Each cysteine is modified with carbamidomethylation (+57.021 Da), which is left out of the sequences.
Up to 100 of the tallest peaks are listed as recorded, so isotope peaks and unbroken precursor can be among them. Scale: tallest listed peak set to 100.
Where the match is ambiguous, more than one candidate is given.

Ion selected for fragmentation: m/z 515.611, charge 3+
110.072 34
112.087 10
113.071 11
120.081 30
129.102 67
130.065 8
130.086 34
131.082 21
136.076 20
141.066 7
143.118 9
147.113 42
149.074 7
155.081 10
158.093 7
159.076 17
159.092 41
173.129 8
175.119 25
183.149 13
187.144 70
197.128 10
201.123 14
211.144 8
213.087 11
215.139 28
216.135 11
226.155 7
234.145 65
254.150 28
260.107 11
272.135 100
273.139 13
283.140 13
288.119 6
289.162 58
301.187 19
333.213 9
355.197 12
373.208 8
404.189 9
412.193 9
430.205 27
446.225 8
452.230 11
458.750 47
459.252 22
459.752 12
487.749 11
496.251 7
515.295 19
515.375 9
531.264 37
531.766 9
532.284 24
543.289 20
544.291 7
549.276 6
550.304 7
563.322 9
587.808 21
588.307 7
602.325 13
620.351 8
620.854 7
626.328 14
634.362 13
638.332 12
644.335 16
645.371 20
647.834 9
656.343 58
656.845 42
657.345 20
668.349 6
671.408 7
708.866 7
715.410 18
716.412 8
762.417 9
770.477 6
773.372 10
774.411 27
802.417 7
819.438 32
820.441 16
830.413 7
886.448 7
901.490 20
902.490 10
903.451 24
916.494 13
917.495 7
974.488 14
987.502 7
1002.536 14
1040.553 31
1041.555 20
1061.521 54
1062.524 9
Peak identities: 147.113 y1 | 234.145 y2 | 446.225 y4 | 602.325 y5 | 715.410 y6 | 901.490 y7 | 1002.536 y8 | 272.135 b2 | 430.205 b4 | 543.289 b5 | 644.335 b6 | 830.413 b7 | 550.304 b9 2+ | 656.343 b11 2+ | 129.102 y1-H2O | 130.086 y1-NH3 | 216.135 y2-H2O | 412.193 b4-H2O | 626.328 b6-H2O | 647.834 b11-NH3 2+ | 515.295 a5 | 802.417 a7 | 373.208 GTIT internal | 112.087 imm R-NH3 | 159.092 imm W | 273.139 b2 isotope | 544.291 b5 isotope | 656.845 b11 2+ isotope | 657.345 b11 2+ 2nd isotope | 716.412 y6 isotope | 902.490 y7 isotope
Peptide: RN[+0.9840]GTITWLRPDSK
Est. probability: 99%
Modifications: deamidation on N2
Calculated monoisotopic mass: 1543.8107 Da
Share of listed intensity explained: 40%
Bond coverage: 9 of 12
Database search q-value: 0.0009
Source protein: S-adenosylmethionine synthase (mat1a, A0A8C4D966)
Observed mass: 1543.811 Da

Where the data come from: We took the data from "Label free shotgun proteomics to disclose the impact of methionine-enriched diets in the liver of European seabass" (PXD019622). Species: Dicentrarchus labrax. Liver protein extracted in urea/thiourea/CHAPS, 2-D cleanup, SP3 preparation, Trypsin/LysC digestion; nanoLC on 50 cm C18 EASY-Spray column coupled to Q Exactive, positive DDA top-10 HCD; TOP3 precursor-intensity label-free quantification. Recorded for this sample: material: liver; time: 85 days of feeding. Protein cleavage by trypsin. Measured on Q Exactive.